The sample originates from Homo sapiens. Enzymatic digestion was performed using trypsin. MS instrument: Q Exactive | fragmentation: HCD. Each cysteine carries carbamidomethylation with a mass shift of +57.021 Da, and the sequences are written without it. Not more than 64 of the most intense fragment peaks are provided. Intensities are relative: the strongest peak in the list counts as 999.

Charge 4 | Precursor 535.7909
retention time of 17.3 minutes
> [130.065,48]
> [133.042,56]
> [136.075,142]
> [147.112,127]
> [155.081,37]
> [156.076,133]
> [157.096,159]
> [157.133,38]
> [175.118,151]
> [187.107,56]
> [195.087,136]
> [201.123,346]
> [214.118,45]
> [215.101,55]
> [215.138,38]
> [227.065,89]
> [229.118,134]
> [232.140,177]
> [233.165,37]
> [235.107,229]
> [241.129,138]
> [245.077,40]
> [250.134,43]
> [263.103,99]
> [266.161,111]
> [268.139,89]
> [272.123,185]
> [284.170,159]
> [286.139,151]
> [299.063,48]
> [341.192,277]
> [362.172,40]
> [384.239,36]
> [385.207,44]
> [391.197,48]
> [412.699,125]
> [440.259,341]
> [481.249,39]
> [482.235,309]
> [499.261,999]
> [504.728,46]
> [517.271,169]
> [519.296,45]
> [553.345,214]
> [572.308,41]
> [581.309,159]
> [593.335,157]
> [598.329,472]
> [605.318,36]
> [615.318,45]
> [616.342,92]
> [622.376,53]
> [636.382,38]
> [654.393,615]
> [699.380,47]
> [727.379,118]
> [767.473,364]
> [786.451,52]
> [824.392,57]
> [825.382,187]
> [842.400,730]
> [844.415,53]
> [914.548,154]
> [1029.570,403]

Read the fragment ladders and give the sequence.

For precursor m/z 535.7909 and charge 4+: neutral mass 2139.134 Da.

y ladder, starting at 19.018 for water plus a proton, read from the C-terminus:
y1 147.112: +128.094 = K
y2 284.170: +137.058 = H
y3 341.192: +57.022 = G
y4 440.259: +99.067 = V
y5 553.345: +113.086 = L/I
y6 654.393: +101.048 = T
y7 767.473: +113.080 = L/I
y8 914.548: +147.075 = F
y9 1029.570: +115.022 = D
From the last y ion up to MH+: 1110.57 = an unassigned stretch

The b series is read from the N-terminus and starts from a proton (1.007):
b(n) 384.239: +383.232 = an unassigned stretch
b(n) 499.261: +115.022 = D
b(n) 598.329: +99.068 = V
b(n) 727.379: +129.050 = E
b(n) 842.400: +115.021 = D

Joining the ladders at b 842.400 and y 1029.570: 269.18 = perhaps L/I + R (order unknown)

Combined: <gap 383.232>DVED<gap 269.18>DFLTLVGHK. These steps give only the mass of each gap. I and L are not distinguished.

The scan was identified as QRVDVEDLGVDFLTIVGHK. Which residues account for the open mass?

- QRV: calculated 383.228, observed 383.232
- LGV: calculated 269.174, observed 269.18
Calculated mass 2139.132 Da; observed 2139.134 Da.

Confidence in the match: very high, 99%
Peak identities: y1 at 147.112; GV internal at 157.096; VD-CO internal at 187.107; GH internal at 195.087; VE-CO internal at 201.123; VD internal at 215.101; LT internal at 215.138; ED-H2O internal at 227.065; VE internal at 229.118; DF-CO internal at 235.107; b4-H2O^2 at 241.129; ED internal at 245.077; b4^2 at 250.134; DF internal at 263.103; y2-H2O at 266.161; b2-NH3 at 268.139; GVD internal at 272.123; y2 at 284.170; DLG internal at 286.139; y3 at 341.192; VDF internal at 362.172; b3 at 384.239; DLGV internal at 385.207; b7-H2O^2 at 412.699; y4 at 440.259; b4-H2O at 481.249; b4-NH3 at 482.235; b4 at 499.261; y5 at 553.345; b5-NH3 at 581.309; y11^2 at 593.335; b5 at 598.329; y6-H2O at 636.382; y6 at 654.393; a6 at 699.380; b6 at 727.379; y7 at 767.473; b7-H2O at 824.392; b7-NH3 at 825.382; b7 at 842.400; y8 at 914.548; y9 at 1029.570